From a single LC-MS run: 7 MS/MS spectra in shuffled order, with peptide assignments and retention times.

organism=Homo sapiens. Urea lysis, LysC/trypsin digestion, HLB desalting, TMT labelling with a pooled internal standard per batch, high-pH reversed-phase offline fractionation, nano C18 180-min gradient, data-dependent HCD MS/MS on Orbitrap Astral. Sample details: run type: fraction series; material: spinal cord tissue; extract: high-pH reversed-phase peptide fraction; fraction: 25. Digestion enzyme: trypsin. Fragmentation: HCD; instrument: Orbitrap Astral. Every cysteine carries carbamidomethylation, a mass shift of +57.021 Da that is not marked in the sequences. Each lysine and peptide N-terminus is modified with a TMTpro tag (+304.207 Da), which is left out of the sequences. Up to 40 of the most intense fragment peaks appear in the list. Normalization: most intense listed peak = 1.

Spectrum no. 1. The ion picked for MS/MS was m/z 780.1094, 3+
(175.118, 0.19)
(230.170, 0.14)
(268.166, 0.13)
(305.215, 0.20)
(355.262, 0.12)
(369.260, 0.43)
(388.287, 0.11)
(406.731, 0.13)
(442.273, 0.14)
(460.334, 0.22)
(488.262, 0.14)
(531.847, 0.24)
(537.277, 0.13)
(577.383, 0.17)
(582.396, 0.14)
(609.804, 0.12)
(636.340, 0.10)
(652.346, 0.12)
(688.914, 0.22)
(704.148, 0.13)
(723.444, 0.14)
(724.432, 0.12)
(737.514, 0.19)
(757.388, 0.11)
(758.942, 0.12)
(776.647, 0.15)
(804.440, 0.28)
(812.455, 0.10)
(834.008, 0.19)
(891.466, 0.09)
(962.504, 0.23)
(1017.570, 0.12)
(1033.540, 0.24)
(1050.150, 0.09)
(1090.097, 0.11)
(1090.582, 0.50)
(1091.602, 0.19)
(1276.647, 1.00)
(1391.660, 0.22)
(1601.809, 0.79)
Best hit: KPIDWGAASPAVQSFR (prob. 0.99)
Marked peaks: {"175.118": "y1", "268.166": "internal-PAV", "305.215": "intact tag", "369.260": "b1^2", "531.847": "b4^2", "537.277": "y4", "636.340": "y5", "688.914": "b7^2", "724.432": "b8^2", "737.514": "b1", "758.942": "b9-H2O^2", "804.440": "y7", "891.466": "y8", "962.504": "y9", "1033.540": "y10", "1090.582": "y11", "1276.647": "y12", "1391.660": "y13", "1601.809": "y15"}
Recorded at 8.1 min

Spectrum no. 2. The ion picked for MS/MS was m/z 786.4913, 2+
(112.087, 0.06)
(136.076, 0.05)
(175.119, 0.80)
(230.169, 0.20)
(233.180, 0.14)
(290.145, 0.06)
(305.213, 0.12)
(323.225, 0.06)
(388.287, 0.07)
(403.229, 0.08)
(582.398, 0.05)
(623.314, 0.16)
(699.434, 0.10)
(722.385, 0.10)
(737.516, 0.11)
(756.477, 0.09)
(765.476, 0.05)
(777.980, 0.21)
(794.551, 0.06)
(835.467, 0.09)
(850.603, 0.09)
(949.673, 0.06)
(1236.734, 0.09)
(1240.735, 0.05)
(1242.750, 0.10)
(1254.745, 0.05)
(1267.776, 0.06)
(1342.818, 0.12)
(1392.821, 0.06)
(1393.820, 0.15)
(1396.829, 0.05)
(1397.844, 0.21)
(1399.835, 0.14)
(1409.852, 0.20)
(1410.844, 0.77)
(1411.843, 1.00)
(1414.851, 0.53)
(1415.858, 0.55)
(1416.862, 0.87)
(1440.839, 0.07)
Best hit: KLVGYLDR (prob. 0.99)
Marked peaks: {"112.087": "imm R-NH3", "136.076": "imm Y", "175.119": "y1", "290.145": "y2", "305.213": "intact tag", "403.229": "y3", "623.314": "y5", "699.434": "b7^2", "722.385": "y6", "737.516": "b1", "777.980": "precursor-NH3^2", "835.467": "y7", "850.603": "b2", "949.673": "b3"}
Recorded at 5.4 min

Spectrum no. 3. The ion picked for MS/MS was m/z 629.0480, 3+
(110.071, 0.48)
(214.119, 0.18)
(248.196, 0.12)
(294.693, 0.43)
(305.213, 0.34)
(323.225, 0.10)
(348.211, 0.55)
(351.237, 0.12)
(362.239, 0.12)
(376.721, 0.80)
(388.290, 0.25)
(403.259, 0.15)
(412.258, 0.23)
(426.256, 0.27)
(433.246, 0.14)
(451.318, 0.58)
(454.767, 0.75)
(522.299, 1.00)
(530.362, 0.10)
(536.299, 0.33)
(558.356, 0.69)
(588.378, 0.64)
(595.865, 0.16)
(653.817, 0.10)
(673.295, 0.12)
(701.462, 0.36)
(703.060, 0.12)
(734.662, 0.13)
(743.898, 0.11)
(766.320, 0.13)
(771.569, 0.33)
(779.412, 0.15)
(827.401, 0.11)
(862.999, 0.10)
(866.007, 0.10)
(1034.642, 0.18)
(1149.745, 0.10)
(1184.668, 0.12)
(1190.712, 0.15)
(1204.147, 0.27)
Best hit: GPVHGVGYILHK (prob. 0.99)
Marked peaks: {"110.071": "imm H", "214.119": "internal-GVG", "294.693": "y2^2", "305.213": "intact tag", "348.211": "b4^2", "351.237": "y3^2", "362.239": "b1", "376.721": "b5^2", "426.256": "b6^2", "433.246": "internal-VGYI", "451.318": "y1", "454.767": "b7^2", "530.362": "a3", "536.299": "b8^2", "558.356": "b3", "588.378": "y2", "595.865": "y8^2", "701.462": "y3", "1184.668": "b9", "1190.712": "y8"}
Recorded at 4.7 min

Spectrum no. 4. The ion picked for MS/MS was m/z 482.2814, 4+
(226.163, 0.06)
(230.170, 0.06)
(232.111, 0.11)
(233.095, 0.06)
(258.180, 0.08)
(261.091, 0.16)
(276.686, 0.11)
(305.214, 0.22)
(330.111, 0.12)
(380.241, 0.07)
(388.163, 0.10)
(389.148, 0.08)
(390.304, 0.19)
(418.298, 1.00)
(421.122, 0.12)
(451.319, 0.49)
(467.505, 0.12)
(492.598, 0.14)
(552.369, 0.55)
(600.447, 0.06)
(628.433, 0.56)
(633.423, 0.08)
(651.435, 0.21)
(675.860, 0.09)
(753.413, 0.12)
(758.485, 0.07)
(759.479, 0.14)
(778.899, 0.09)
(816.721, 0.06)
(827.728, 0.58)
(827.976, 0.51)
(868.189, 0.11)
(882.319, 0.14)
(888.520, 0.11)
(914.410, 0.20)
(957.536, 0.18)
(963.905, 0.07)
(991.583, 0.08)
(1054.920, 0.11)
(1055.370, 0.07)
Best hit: LPLMECVQVTK (prob. 0.99)
Marked peaks: {"226.163": "y1^2", "233.095": "internal-ME-CO", "261.091": "internal-ME", "276.686": "y2^2", "305.214": "intact tag", "388.163": "internal-CVQ", "389.148": "internal-ECV", "390.304": "a1", "418.298": "b1", "421.122": "internal-MEC", "451.319": "y1", "552.369": "y2", "628.433": "b3", "633.423": "y3-H2O", "651.435": "y3", "759.479": "b4", "888.520": "b5"}
Recorded at 11.5 min

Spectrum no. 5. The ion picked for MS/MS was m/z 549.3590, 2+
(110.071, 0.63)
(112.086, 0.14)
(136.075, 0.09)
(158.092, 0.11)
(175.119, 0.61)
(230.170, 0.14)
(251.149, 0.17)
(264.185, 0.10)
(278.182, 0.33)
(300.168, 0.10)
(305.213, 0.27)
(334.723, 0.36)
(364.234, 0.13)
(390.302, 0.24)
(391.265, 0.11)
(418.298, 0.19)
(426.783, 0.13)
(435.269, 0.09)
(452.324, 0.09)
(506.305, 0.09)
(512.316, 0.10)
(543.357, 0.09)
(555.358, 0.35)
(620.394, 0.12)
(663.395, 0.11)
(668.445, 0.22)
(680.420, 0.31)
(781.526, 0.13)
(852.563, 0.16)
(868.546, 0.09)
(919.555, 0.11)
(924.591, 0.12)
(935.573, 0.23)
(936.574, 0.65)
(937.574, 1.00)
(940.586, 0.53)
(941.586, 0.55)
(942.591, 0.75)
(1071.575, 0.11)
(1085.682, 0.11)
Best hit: IHLLAAR (prob. 0.99)
Marked peaks: {"110.071": "imm H", "112.086": "imm R-NH3", "158.092": "y1-NH3", "175.119": "y1", "300.168": "y3-NH3", "305.213": "intact tag", "364.234": "internal-HLL", "390.302": "a1", "391.265": "b4^2", "418.298": "b1", "426.783": "b5^2", "435.269": "internal-HLLA", "543.357": "y5", "555.358": "b2", "663.395": "y6-NH3", "668.445": "b3", "680.420": "y6", "781.526": "b4", "852.563": "b5"}
Recorded at 3.5 min

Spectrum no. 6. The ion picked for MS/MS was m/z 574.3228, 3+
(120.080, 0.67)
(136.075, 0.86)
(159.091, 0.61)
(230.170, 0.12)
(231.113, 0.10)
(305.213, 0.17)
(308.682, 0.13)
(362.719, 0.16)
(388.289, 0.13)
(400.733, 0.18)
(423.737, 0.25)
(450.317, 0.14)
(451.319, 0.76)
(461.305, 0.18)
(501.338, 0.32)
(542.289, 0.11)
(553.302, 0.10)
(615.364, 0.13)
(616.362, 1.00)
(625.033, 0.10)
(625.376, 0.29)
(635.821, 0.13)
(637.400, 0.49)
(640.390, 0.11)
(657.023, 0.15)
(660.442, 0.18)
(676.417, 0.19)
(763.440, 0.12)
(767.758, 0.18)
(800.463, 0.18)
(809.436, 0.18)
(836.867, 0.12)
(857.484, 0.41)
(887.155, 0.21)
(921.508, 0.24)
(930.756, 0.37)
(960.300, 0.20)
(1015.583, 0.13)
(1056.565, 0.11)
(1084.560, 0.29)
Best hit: PVDFTGYWK (prob. 0.99)
Marked peaks: {"120.080": "imm F", "136.075": "imm Y", "159.091": "imm W", "305.213": "intact tag", "400.733": "y3^2", "451.319": "y1", "501.338": "b2", "553.302": "y6^2", "616.362": "b3", "637.400": "y2", "763.440": "b4", "800.463": "y3", "857.484": "y4", "921.508": "b6", "1056.565": "a7", "1084.560": "b7"}
Recorded at 11.0 min

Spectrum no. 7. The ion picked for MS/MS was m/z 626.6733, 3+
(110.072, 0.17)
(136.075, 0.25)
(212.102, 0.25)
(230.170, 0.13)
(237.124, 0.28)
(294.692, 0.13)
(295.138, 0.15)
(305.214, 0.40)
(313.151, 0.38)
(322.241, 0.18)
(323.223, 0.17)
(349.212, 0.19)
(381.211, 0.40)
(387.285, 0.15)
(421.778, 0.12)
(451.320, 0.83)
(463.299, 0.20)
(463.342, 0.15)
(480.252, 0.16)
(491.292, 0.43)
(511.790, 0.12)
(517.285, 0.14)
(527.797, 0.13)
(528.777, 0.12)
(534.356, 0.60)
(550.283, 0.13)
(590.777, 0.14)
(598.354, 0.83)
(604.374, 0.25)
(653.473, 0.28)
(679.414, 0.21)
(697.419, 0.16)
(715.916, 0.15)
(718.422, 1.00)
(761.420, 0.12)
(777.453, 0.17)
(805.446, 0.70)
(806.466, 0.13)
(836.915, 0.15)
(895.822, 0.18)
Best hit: WLNSPNTYM(+15.99)K (prob. 0.99)
Marked peaks: {"136.075": "imm Y", "212.102": "internal-PN", "295.138": "internal-PNT-H2O", "305.214": "intact tag", "313.151": "internal-PNT", "349.212": "y3-CH4SO^2", "381.211": "y3^2", "451.320": "y1", "463.299": "a1", "480.252": "y5-NH3^2", "491.292": "b1", "528.777": "y6-NH3^2", "534.356": "y2-CH4SO", "598.354": "y2", "604.374": "b2", "697.419": "y3-CH4SO", "718.422": "b3", "761.420": "y3", "777.453": "a4", "805.446": "b4"}
Recorded at 6.7 min